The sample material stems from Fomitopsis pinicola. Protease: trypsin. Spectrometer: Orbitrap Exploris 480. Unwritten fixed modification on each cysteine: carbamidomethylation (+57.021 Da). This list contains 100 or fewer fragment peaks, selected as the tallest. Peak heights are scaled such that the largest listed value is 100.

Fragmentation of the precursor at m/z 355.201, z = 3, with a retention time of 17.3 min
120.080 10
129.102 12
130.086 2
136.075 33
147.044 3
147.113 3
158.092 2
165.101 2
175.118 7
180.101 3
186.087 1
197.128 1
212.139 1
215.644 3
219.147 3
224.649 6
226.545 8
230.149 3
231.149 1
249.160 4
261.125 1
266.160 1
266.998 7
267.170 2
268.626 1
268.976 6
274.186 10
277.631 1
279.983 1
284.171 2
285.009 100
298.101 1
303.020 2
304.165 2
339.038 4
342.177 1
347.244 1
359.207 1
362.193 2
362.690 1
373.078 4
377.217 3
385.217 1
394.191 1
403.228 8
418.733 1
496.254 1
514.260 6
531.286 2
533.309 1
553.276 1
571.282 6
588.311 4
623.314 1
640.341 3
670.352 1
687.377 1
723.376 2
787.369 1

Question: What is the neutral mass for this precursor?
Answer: 1062.581 Da; that is (m/z − 1.00728) times 3.

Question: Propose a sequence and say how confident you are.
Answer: {"TKFVGQEVR": "99%"}

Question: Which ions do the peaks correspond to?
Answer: immonium F at 120.08; y1-NH3 at 158.09; y1 at 175.12; b2-H2O at 212.14; b2 at 230.15; y2 at 274.19; internal FVG at 304.17; b3-H2O at 359.21; b3 at 377.22; y3-H2O at 385.22; y3 at 403.23; y4-NH3 at 514.26; y4 at 531.29; b5 at 533.31; y5-NH3 at 571.28; y5 at 588.31; y6-NH3 at 670.35; y6 at 687.38

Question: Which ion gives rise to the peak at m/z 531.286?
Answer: Ion y4 is the peak at m/z 531.286: the last 4 residues (QEVR), charge 1+.

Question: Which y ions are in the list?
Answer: y1, y2, y3, y4, y5 and y6.

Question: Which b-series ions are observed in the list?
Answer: b2, b3 and b5.